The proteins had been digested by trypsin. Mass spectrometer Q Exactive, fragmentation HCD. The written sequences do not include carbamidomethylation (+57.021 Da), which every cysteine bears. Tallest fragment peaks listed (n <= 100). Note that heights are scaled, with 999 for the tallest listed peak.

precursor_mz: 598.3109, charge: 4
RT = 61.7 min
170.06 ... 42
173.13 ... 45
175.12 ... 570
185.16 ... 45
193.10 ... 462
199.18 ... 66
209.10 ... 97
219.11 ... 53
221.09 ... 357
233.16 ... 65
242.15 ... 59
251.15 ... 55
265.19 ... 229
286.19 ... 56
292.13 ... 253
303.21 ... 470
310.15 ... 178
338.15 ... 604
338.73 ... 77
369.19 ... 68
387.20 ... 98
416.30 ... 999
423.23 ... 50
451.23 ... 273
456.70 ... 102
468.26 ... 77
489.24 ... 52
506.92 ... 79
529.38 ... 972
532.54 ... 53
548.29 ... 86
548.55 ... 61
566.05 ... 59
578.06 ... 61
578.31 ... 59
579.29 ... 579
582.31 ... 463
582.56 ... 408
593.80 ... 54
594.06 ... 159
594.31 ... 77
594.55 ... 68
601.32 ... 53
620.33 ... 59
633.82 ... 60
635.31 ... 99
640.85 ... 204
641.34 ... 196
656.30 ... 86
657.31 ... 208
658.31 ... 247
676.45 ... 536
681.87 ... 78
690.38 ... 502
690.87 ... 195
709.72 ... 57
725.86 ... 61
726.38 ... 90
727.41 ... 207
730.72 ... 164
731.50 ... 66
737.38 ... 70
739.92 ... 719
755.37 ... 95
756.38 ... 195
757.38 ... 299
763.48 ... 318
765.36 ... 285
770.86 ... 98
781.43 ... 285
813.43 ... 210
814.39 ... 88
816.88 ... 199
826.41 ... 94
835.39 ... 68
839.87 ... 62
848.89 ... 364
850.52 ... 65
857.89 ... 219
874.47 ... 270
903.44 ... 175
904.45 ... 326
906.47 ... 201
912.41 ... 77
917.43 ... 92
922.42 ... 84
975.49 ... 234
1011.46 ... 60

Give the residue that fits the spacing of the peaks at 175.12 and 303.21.
The interval measures 128.09 and matches lysine (K), residue mass 128.09.

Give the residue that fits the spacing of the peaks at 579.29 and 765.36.
Peak-to-peak difference 186.07; matches tryptophan (W), residue mass 186.08.

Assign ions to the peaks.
[(175.12, "y1"), (209.10, "internal-AH"), (242.15, "internal-LQ"), (251.15, "internal-HL"), (265.19, "y4++"), (286.19, "y2-NH3"), (303.21, "y2"), (310.15, "a3"), (338.15, "b3"), (338.73, "y5++"), (416.30, "y3"), (423.23, "a4"), (451.23, "b4"), (456.70, "b7++"), (529.38, "y4"), (548.29, "y17++++"), (548.55, "y17++++ isotope"), (566.05, "y18++++"), (579.29, "b5"), (582.31, "prec-CH4SO++++"), (582.56, "prec-CH4SO++++ isotope"), (593.80, "prec-H2O++++"), (594.06, "prec-NH3++++"), (594.31, "prec-NH3++++ isotope"), (633.82, "b10++"), (640.85, "y10++"), (676.45, "y5"), (681.87, "y11-NH3++"), (690.38, "y11++"), (730.72, "y17+++"), (737.38, "a6"), (739.92, "y12++"), (763.48, "y6"), (765.36, "b6"), (770.86, "b12++"), (781.43, "y13-CH4SO++"), (813.43, "y13++"), (848.89, "b14-H2O++"), (850.52, "y7"), (857.89, "b14++"), (874.47, "y14-CH4SO++"), (906.47, "y14++"), (912.41, "b7"), (922.42, "b15-H2O++"), (1011.46, "b8")]

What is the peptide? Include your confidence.
* (+42.01)-SAHLQWM(+15.99)VVRNCSSFLIKR [99%]